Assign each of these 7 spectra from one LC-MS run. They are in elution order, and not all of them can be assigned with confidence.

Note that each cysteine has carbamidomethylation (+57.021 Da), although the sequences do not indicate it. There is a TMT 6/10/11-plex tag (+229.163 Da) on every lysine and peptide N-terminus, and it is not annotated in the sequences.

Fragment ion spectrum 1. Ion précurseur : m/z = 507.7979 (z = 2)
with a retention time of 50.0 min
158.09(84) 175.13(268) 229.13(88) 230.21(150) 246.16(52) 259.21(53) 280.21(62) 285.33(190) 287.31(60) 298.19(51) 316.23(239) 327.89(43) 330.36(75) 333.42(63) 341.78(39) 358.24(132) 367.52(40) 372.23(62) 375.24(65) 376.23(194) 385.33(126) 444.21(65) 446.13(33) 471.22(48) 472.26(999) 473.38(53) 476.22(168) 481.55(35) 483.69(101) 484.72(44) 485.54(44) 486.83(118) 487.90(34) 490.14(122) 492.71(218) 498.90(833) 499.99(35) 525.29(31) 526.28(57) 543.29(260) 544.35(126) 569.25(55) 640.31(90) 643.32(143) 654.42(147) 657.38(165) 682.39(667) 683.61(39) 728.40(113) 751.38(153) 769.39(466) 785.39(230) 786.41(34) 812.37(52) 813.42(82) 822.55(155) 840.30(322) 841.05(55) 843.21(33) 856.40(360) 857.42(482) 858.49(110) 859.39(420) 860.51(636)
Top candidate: GANPLSAR
Chance of being right: 99%
Monoisotopic mass: 1013.5821 Da | Intensity explained: 52% | Bonds covered: 7 of 7 | Protein: rRNA-processing protein PIN domain protein (PAPYR_10415, A0ABQ8UBQ0) | Organism: Paratrimastix pyriformis
Interpreted peaks: 175.13 = y1, 246.16 = y2, 543.29 = y5, 657.38 = y6, 728.40 = y7, 287.31 = b1, 358.24 = b2, 472.26 = b3, 569.25 = b4, 682.39 = b5, 769.39 = b6, 158.09 = y1-NH3, 229.13 = y2-NH3, 316.23 = y3-NH3, 525.29 = y5-H2O, 526.28 = y5-NH3, 640.31 = y6-NH3, 751.38 = b6-H2O, 822.55 = b7-H2O, 259.21 = a1, 330.36 = a2, 444.21 = a3, 654.42 = a5, 498.90 = prec-H2O²⁺, 473.38 = b3+i, 544.35 = y5+i

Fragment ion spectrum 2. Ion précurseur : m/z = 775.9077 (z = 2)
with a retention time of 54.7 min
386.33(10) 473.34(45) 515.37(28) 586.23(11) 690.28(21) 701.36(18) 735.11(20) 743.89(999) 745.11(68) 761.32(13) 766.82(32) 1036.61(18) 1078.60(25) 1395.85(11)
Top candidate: GVEAGM(ox)AGCPK
Chance of being right: 90%
Monoisotopic mass: 1549.7998 Da | Intensity explained: 12% | Bonds covered: 4 of 10 | Protein: ornithine decarboxylase (PAPYR_3716, A0ABQ8UPN6) | Organism: Paratrimastix pyriformis
Interpreted peaks: 473.34 = y2, 690.28 = y4, 386.33 = b2, 515.37 = b3, 1078.60 = b9, 766.82 = prec-H2O²⁺

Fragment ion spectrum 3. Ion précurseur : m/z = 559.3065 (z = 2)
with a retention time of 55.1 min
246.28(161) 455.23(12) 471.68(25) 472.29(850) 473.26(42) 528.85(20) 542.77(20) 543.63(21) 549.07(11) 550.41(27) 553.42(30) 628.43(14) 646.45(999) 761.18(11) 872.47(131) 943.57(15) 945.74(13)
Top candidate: SLTDPEAR
Chance of being right: 90%
Monoisotopic mass: 1116.5978 Da | Intensity explained: 93% | Bonds covered: 3 of 7 | Protein: Sister chromatid cohesion protein PDS5 B-B (PAPYR_274, A0ABQ8UVB2) | Organism: Paratrimastix pyriformis
Interpreted peaks: 246.28 = y2, 472.29 = y4, 646.45 = b4, 872.47 = b6, 943.57 = b7, 628.43 = b4-H2O, 550.41 = prec-H2O²⁺, 473.26 = y4+i

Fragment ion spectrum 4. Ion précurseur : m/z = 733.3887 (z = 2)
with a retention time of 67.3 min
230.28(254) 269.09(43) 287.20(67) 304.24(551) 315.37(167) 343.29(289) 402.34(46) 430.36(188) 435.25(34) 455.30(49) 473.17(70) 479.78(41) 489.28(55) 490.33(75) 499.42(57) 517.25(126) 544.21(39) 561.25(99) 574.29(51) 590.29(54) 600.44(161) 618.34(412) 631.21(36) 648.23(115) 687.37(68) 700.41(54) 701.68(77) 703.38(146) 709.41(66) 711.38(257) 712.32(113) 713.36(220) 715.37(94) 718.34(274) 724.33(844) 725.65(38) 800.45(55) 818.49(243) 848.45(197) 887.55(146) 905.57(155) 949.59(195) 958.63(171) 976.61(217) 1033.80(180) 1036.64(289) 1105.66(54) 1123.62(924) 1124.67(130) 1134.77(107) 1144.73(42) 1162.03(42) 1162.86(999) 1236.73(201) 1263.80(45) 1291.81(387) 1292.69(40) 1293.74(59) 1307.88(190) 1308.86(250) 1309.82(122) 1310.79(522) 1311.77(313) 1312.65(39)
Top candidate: LSSTISSAGEER
Chance of being right: 99%
Monoisotopic mass: 1464.7623 Da | Intensity explained: 73% | Bonds covered: 10 of 11 | Protein: histidine kinase (PAPYR_5602, A0ABQ8UMS0) | Organism: Paratrimastix pyriformis
Interpreted peaks: 304.24 = y2, 490.33 = y4, 561.25 = y5, 648.23 = y6, 848.45 = y8, 949.59 = y9, 1036.64 = y10, 1123.62 = y11, 343.29 = b1, 430.36 = b2, 517.25 = b3, 618.34 = b4, 818.49 = b6, 905.57 = b7, 976.61 = b8, 1033.80 = b9, 1162.86 = b10, 1291.81 = b11, 287.20 = y2-NH3, 473.17 = y4-NH3, 544.21 = y5-NH3, 631.21 = y6-NH3, 718.34 = y7-NH3, 1105.66 = y11-H2O, 499.42 = b3-H2O, 600.44 = b4-H2O, 713.36 = b5-H2O, 800.45 = b6-H2O, 887.55 = b7-H2O, 958.63 = b8-H2O, 1144.73 = b10-H2O, 315.37 = a1, 402.34 = a2, 489.28 = a3, 1134.77 = a10, 1263.80 = a11, 724.33 = prec-H2O²⁺, 1124.67 = y11+i, 1292.69 = b11+i

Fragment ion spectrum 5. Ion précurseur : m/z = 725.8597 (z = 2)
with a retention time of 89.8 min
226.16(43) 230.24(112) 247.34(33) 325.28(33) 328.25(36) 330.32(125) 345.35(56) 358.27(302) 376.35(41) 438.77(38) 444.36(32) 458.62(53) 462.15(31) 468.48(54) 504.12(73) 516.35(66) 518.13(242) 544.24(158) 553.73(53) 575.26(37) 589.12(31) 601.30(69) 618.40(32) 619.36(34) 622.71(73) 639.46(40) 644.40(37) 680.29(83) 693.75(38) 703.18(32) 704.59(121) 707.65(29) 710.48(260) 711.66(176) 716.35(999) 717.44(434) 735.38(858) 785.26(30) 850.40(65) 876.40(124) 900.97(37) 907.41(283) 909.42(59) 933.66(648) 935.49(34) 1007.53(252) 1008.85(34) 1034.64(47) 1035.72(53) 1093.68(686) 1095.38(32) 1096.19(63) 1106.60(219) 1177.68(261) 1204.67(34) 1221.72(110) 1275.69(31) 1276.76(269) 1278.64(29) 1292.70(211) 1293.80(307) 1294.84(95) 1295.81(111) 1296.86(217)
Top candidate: QWGDCMVAVR
Chance of being right: 99%
Monoisotopic mass: 1449.7060 Da | Intensity explained: 57% | Bonds covered: 9 of 9 | Protein: Gut-specific cysteine proteinase (PAPYR_6315, A0ABQ8UFJ1) | Organism: Paratrimastix pyriformis
Interpreted peaks: 345.35 = y3, 444.36 = y4, 575.26 = y5, 735.38 = y6, 850.40 = y7, 907.41 = y8, 1093.68 = y9, 358.27 = b1, 544.24 = b2, 601.30 = b3, 716.35 = b4, 876.40 = b5, 1007.53 = b6, 1106.60 = b7, 1177.68 = b8, 1276.76 = b9, 328.25 = y3-NH3, 330.32 = a1, 516.35 = a2, 717.44 = b4+i

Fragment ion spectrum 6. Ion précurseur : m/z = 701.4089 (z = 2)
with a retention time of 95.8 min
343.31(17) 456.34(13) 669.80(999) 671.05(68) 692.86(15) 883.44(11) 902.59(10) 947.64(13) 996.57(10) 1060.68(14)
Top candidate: LLGGALM(ox)PTAGR
Chance of being right: 60%
Interpreted peaks: 343.31 = b1, 456.34 = b2

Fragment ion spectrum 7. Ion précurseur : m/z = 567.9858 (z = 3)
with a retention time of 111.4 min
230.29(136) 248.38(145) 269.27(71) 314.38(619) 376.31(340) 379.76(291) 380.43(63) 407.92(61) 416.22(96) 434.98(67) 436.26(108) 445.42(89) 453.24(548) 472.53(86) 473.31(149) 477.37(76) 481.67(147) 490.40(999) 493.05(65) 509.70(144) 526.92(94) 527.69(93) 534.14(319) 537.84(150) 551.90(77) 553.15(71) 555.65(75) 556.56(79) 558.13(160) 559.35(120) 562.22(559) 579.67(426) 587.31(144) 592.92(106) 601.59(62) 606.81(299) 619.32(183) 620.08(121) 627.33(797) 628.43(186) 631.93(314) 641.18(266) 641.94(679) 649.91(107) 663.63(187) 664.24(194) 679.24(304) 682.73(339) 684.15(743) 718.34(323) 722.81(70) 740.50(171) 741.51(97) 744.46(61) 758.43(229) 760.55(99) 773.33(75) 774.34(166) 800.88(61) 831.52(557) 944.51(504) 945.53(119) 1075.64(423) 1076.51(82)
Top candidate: DLEMLLMHNK
Chance of being right: 99%
Monoisotopic mass: 1700.9359 Da | Intensity explained: 55% | Bonds covered: 8 of 9 | Protein: Ribosomal protein L32 (PAPYR_203, A0ABQ8UV44) | Organism: Paratrimastix pyriformis
Interpreted peaks: 376.31 = y1, 490.40 = y2, 627.33 = y3, 314.38 = y3²⁺, 758.43 = y4, 379.76 = y4²⁺, 436.26 = y5²⁺, 493.05 = y6²⁺, 679.24 = y9²⁺, 453.24 = y9³⁺, 587.31 = b3, 718.34 = b4, 831.52 = b5, 416.22 = b5²⁺, 944.51 = b6, 1075.64 = b7, 606.81 = b8²⁺, 664.24 = b9²⁺, 740.50 = y4-H2O, 562.22 = prec-H2O³⁺, 628.43 = y3+i, 741.51 = y4-H2O+i, 945.53 = b6+i, 1076.51 = b7+i

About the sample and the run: Sample organism: Paratrimastix pyriformis. Recorded for this sample: material: cells; tmt channels: differential centrifugation subcellular fractions (LOPIT). The proteins underwent trypsin digestion. Acquisition: CID on Orbitrap Fusion. Fragment m/z values are accurate only to about 0.5.